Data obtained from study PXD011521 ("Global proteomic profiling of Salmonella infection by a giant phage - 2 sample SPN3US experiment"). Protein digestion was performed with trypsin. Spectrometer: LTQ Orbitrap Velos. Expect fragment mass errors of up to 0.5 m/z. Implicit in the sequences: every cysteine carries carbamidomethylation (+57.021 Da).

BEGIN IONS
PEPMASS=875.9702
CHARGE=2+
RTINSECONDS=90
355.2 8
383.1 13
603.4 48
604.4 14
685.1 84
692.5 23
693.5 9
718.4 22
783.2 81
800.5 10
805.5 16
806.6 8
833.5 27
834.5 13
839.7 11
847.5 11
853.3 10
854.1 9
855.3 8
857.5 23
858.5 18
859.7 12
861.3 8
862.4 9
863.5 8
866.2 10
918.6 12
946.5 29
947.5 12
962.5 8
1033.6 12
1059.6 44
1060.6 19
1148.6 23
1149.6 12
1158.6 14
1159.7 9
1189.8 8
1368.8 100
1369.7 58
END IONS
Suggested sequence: GEPVPLVLLDDPSPFR
Probability: 0.99
Modified residues: none; Formula: C81H127N19O24; Error: -2.4 ppm; Cleavages seen: 9 of 15; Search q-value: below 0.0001; Residues the ladder does not order: P3-V4, P5-L6, P12-R16
Fragment annotation: {"y5": 603.4, "y6": 718.4, "y7": 833.5, "y8": 946.5, "y9": 1059.6, "y10": 1158.6, "y12": 1368.8, "y12++": 685.1, "y14++": 783.2, "y15++": 847.5, "b4": 383.1, "b7": 692.5, "b8": 805.5, "b9": 918.6, "b10": 1033.6, "b11": 1148.6, "a4": 355.2, "y5 iso1": 604.4, "b7 iso1": 693.5, "b8 iso1": 806.6, "y7 iso1": 834.5, "y8 iso1": 947.5, "y9 iso1": 1060.6, "b11 iso1": 1149.6, "y10 iso1": 1159.7, "y12 iso1": 1369.7}